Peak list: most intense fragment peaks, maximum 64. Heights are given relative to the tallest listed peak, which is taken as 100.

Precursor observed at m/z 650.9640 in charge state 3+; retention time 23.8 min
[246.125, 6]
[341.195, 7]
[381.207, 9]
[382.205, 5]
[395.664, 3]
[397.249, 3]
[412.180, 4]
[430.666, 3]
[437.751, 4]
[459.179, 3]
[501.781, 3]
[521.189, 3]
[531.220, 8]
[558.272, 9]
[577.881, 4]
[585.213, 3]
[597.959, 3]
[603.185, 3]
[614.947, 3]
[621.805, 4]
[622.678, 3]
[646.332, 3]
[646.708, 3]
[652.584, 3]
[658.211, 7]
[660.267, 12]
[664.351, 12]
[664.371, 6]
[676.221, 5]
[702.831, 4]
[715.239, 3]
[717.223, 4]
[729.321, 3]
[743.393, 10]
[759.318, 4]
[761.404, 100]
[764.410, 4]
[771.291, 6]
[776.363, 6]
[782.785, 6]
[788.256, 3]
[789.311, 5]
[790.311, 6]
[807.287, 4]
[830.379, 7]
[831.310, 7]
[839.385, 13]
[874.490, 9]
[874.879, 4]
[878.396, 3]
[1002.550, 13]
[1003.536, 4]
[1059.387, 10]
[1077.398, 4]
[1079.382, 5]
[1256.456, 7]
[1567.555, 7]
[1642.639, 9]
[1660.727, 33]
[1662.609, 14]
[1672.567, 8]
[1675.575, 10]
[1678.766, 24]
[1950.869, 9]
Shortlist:
* C[+57.0215]IQEEEC[+57.0215]GALPSVHHGK, 0.99
Mods: carbamidomethylation on C1 and carbamidomethylation on C7; Formula: C80H127N25O28S2; Theoretical neutral mass: 1949.8724 Da; Bonds covered: 9 of 16; Protein: Sushi domain-containing protein (A0A8C2G7J7); Location: 546-562; Order not fixed by the main ion series: C1-I2, Q3-E4, G8-A9, S12-H14, H15-K17
Peak identities: 761.404 = y7 | 1660.727 = y15-NH3 | 839.385 = y15++ | 1002.550 = y10 | 660.267 = b5 | 664.351 = y6 | 743.393 = y7-H2O | 1059.387 = b9-H2O | 874.490 = y8 | 381.207 = y7++ | 1950.869 = precursor | 531.220 = b4 | 341.195 = y3 | 830.379 = y15-H2O++ | 771.291 = b6-H2O | 246.125 = a2 | 789.311 = b6 | 437.751 = y8++ | 1077.398 = b9 | 646.332 = y6-H2O | 501.781 = y10++

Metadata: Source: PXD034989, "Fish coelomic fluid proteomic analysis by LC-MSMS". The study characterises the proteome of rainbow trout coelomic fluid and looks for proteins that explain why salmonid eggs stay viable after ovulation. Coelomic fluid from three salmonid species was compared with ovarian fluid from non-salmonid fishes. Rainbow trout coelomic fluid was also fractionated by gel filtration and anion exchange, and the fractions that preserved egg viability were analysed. The sample was digested using trypsin. Data acquired on timsTOF Pro.